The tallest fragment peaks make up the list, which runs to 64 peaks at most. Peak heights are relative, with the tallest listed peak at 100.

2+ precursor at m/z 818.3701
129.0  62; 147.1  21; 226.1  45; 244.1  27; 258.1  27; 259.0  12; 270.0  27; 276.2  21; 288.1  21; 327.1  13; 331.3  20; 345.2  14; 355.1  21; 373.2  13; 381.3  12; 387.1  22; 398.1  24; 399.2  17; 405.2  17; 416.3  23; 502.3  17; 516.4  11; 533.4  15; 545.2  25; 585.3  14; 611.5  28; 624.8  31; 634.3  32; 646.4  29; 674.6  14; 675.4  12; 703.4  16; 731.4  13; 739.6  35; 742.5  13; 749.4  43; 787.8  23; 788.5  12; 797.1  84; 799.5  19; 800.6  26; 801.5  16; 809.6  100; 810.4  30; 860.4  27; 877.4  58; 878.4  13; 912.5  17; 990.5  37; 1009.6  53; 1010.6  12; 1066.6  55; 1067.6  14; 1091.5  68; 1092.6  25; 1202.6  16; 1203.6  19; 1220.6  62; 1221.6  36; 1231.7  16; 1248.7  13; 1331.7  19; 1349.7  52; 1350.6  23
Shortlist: {"(+43.01)-DKEETIQDTQEEK": "80%", "something else": "20%"}
Observed mass: 1634.726 Da
Interpreted peaks: y(1)-H2O = 129.0; y(1) = 147.1; y(2) = 276.2; y(3)-H2O = 387.1; y(3) = 405.2; b(3) = 416.3; y(4) = 533.4; b(4) = 545.2; y(5) = 634.3; b(5) = 646.4; a(6) or y(6)-H2O = 731.4; y(12)++ = 739.6; y(6) = 749.4; p-H2O++ = 809.6; y(7)-NH3 = 860.4; y(7) = 877.4; y(7) isotope = 878.4; y(8) = 990.5; y(9) = 1091.5; y(9) isotope = 1092.6; y(10)-H2O = 1202.6; y(10)-NH3 or a(10) = 1203.6; y(10) = 1220.6; y(10) isotope = 1221.6; b(10) = 1231.7; y(11) = 1349.7; y(11) isotope = 1350.6

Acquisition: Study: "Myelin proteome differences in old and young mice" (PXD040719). Source species: Mus musculus. Experimental condition: strain: C57BL/6J; material: sciatic nerve myelin fraction (pooled nerves); extract: myelin isolated by sucrose gradient ultracentrifugation. Cleavage enzyme: trypsin. Instrument: Orbitrap Fusion Lumos (fragmentation by HCD). MS2 resolution: low (0.5 m/z tolerance).